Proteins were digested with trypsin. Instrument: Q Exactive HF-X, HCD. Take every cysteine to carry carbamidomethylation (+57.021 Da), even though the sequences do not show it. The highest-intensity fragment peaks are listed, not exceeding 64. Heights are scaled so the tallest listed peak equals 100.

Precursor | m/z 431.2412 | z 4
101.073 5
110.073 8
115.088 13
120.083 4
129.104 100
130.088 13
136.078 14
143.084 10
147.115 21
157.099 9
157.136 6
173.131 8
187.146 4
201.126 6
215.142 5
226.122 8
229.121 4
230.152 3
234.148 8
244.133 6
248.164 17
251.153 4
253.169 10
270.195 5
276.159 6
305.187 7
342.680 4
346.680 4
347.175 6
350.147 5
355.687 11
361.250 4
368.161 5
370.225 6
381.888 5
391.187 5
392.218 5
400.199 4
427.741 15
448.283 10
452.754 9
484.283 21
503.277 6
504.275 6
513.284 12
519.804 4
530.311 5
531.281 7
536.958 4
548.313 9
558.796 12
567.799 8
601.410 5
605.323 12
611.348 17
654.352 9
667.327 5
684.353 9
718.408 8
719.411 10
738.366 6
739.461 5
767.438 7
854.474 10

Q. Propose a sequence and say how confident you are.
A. IRQDNGALDKYSITK
How sure: 0.99
Other possibilities: nothing close

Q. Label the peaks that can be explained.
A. 101.073 immonium Q; 129.104 y1-H2O; 130.088 y1-NH3; 136.078 immonium Y; 147.115 y1; 230.152 y2-H2O; 248.164 y2; 253.169 b2-NH3; 270.195 b2; 342.680 b6^2; 361.250 y3; 370.225 y6^2; 400.199 int RQD; 427.741 y7^2; 448.283 y4; 484.283 y8^2; 513.284 b4; 519.804 y9^2; 536.958 y14^3; 548.313 y10^2; 611.348 y5; 667.327 b6-NH3; 684.353 b6; 738.366 b7-NH3; 854.474 y7
Probable co-eluting peptide: AALTIDEK/2 at m/z 430.75, with 143.084 b2; 276.159 y2; 391.187 y3; 504.275 y4; 605.323 y5; 718.408 y6